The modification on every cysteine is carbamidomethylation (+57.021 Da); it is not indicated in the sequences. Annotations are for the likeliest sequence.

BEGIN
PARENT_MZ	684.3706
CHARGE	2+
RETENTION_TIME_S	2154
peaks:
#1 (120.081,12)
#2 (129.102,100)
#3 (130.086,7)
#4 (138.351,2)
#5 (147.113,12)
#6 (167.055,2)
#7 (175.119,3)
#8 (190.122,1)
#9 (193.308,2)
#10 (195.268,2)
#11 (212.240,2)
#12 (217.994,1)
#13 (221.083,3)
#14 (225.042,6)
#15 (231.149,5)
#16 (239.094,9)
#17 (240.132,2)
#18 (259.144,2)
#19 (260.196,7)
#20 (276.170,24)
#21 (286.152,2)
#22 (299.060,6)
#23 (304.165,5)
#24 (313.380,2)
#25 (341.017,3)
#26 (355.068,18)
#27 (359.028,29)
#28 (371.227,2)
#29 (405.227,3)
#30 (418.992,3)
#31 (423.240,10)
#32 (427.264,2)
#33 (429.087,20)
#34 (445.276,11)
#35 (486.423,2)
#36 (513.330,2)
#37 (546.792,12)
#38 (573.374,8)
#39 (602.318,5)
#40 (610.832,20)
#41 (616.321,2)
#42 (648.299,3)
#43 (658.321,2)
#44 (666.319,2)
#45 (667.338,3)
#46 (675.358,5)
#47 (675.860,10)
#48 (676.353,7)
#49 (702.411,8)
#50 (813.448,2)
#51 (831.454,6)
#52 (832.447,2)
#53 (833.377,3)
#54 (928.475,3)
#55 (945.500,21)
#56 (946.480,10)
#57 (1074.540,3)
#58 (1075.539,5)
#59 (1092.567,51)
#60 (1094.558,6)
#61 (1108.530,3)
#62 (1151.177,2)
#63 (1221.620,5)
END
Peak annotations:
y1-H2O	129.102
y9	1092.567
b2	276.170
y8	945.500
y10²⁺	610.832
immonium F	120.081
y1	147.113
y9²⁺	546.792
y4	445.276
p-NH3²⁺	675.860
b3	423.240
y5	573.374
y6	702.411
y1-NH3	130.086
y2	260.196
y7	831.454
y9-NH3	1075.539
b10-H2O²⁺	602.318
p-H2O²⁺	675.358
b10	1221.620
y9-H2O	1074.540
y8-NH3	928.475
b9	1108.530
b3-H2O	405.227
y7-H2O	813.448
b2-NH3	259.144
b5	666.319
y3-NH3	371.227
y4-H2O	427.264
Proposed peptide: FKFNEEKGQLK
Confidence: 0.99
Modifications: none | Formula: C63H98N16O18 | Calculated mass: 1366.7245 Da | Error: +1.6 ppm | Cleavages seen: 9 of 10 | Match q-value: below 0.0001 | Species: Bacillus atrophaeus | Observed mass: 1366.727 Da

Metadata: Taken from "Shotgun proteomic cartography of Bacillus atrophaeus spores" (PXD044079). The sample material stems from Bacillus atrophaeus ATCC 9372. Sample details: strain: ATCC 9372; material: spores; extract: SDS-PAGE single band, trypsin digest. Digested with trypsin. Acquired on Q Exactive HF.